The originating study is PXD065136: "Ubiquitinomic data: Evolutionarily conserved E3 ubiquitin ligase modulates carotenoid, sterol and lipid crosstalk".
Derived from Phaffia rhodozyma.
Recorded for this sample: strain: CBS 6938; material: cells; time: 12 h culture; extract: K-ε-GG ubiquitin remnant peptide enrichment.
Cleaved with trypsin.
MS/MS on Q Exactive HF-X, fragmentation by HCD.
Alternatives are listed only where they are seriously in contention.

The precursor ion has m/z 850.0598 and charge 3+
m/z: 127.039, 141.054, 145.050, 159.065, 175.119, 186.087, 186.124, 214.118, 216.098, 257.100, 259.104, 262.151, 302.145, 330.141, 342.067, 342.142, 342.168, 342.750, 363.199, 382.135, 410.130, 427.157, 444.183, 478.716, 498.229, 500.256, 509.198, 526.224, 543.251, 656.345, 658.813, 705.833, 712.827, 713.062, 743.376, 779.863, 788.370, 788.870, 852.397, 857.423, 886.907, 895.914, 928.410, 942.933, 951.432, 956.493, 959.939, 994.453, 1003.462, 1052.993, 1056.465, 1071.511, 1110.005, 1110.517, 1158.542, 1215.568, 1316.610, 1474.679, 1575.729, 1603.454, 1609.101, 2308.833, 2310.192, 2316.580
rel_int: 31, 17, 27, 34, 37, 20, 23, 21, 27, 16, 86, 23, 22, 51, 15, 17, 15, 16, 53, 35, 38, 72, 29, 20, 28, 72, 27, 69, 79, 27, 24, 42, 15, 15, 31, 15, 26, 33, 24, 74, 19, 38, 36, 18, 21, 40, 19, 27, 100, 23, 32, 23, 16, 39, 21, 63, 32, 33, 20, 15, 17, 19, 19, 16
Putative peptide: SGNANVSQSGATGTTGSDVNSGVHTSR
Confidence in the match: secure, 99%
Molecular formula: C98H162N36O44
Monoisotopic mass: 2547.1546 Da
Error: +1.2 ppm
Backbone bonds with an ion: 21 of 26
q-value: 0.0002
Protein: Uncharacterized protein (A0A0F7SUM1)
Protein positions: 20-46
Organism: Phaffia rhodozyma
Measured neutral mass: 2547.158 Da
Residues the ladder does not order: S1-N3, G10-A11, G13-T14, G22-V23
Matched peaks:
- y1+, 175.119
- internal NA, 186.087
- internal NV-CO, 186.124
- internal NV, 214.118
- internal SQ, 216.098
- b3+, 259.104
- y2+, 262.151
- a4+, 302.145
- b4+, 330.141
- y3+, 363.199
- b5-NH3+, 427.157
- b5+, 444.183
- y4+, 500.256
- b6-NH3+, 526.224
- b6+, 543.251
- y6+, 656.345
- y13++, 658.813
- y7+, 743.376
- y16-NH3++, 779.863
- y16++, 788.370
- y16++ iso1, 788.870
- y18++, 852.397
- y8+, 857.423
- y19-H2O++, 886.907
- y19++, 895.914
- y20-NH3++, 951.432
- y9+, 956.493
- y20++, 959.939
- y21-H2O++, 994.453
- y21++, 1003.462
- y22++, 1052.993
- b12-H2O+, 1056.465
- y10+, 1071.511
- y23++, 1110.005
- y23++ iso1, 1110.517
- y11+, 1158.542
- y12+, 1215.568
- y13+, 1316.610
- y15+, 1474.679
- y16+, 1575.729